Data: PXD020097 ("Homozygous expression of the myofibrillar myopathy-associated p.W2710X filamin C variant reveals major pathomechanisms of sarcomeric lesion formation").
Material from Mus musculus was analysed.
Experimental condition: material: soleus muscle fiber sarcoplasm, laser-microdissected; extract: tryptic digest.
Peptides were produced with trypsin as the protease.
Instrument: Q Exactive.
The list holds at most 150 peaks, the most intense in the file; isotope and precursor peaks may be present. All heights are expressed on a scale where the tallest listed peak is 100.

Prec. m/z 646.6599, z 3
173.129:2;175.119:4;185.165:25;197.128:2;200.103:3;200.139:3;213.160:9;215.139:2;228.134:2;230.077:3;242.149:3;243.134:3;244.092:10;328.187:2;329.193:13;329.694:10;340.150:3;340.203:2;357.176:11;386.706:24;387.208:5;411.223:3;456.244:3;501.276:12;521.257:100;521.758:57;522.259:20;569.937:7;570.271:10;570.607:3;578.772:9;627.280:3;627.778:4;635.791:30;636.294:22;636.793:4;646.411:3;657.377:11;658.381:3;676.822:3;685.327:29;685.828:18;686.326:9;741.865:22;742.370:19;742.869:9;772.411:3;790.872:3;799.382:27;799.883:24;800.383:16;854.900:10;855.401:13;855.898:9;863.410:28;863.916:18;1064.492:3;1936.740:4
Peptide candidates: {"VLQDLVNDGPDDRPAGTR": 0.99}
PTMs: none
Formula: C80H132N26O30
Error: -1.2 ppm
Explained intensity: 92%
Cleavages seen: 11 of 17
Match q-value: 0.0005
Protein: PDZ and LIM domain protein 3 (Pdlim3, O70209)
Residues: 207-224
Protein's organism: Mus musculus
Labelled peaks: 175.119 -> y1 | 185.165 -> a2 | 213.160 -> b2 | 230.077 -> int ND | 242.149 -> int LQ | 244.092 -> int QD | 328.187 -> int DLV | 329.193 -> y6++ | 329.694 -> y6++ isotope | 357.176 -> int LQD | 386.706 -> y7++ | 387.208 -> y7++ isotope | 456.244 -> b4 | 501.276 -> y5 | 521.257 -> y10++ | 521.758 -> y10++ isotope | 522.259 -> y10++ 2nd isotope | 578.772 -> y11++ | 627.280 -> y12-NH3++ | 627.778 -> y12-NH3++ isotope | 635.791 -> y12++ | 636.294 -> y12++ isotope | 636.793 -> y12++ 2nd isotope | 657.377 -> y6 | 658.381 -> y6 isotope | 685.327 -> y13++ | 685.828 -> y13++ isotope | 686.326 -> y13++ 2nd isotope | 741.865 -> y14++ | 742.370 -> y14++ isotope | 742.869 -> y14++ 2nd isotope | 772.411 -> y7 | 790.872 -> y15-NH3++ | 799.382 -> y15++ | 799.883 -> y15++ isotope | 800.383 -> y15++ 2nd isotope | 854.900 -> y16-NH3++ | 855.401 -> y16-NH3++ isotope | 855.898 -> y16-NH3++ 2nd isotope | 863.410 -> y16++ | 863.916 -> y16++ isotope